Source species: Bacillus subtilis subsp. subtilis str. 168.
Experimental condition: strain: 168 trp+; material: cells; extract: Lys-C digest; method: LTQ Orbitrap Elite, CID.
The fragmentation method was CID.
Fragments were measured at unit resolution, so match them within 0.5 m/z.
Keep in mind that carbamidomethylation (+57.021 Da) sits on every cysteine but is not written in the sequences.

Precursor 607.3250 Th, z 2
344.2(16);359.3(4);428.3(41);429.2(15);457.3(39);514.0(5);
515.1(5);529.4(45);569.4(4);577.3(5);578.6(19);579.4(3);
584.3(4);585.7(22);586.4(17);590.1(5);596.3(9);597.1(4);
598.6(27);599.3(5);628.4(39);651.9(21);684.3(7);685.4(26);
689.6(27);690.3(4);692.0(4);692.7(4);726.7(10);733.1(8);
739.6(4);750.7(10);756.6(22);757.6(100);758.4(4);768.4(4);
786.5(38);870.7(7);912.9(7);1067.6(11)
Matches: no reliable match